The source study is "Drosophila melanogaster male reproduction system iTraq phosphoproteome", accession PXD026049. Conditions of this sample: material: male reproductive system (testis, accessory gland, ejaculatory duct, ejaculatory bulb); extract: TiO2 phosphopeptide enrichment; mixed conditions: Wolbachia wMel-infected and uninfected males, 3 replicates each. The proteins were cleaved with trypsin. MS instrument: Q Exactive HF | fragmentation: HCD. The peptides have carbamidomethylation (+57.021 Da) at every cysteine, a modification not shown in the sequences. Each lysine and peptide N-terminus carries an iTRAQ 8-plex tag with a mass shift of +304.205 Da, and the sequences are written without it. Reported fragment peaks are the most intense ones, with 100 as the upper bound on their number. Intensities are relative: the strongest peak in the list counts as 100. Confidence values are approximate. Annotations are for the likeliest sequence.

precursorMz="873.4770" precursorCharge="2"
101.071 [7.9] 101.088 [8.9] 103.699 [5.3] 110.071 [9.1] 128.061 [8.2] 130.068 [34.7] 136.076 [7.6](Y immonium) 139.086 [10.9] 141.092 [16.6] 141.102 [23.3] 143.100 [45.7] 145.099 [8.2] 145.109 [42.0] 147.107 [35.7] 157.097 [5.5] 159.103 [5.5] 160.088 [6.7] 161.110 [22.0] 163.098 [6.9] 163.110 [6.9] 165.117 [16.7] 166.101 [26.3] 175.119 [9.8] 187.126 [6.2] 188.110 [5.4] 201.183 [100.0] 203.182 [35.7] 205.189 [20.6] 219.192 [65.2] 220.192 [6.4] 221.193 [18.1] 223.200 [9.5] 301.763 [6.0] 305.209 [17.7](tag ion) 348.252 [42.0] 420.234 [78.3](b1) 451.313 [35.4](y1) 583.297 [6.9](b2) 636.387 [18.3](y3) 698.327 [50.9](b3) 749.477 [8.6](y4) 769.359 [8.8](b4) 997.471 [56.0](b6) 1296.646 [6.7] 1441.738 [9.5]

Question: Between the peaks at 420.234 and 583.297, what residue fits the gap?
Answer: Taking the difference yields 163.063, in agreement with tyrosine (Y), residue mass 163.063.

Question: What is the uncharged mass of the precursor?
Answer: That works out to 1744.939 Da: (m/z − 1.00728) × 2.

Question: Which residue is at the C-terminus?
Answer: It is lysine (K).

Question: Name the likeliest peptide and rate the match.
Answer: DYDALDIANK
Match probability: 99%

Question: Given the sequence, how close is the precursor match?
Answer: Calculated m/z: 873.4801; error: -3.6 ppm.

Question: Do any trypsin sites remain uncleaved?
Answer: No site was missed.

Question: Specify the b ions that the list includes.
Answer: b1, b2, b3, b4 and b6.

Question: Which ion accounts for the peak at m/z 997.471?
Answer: The ion b6 accounts for m/z 997.471: the first 6 residues (DYDALD), charge 1+.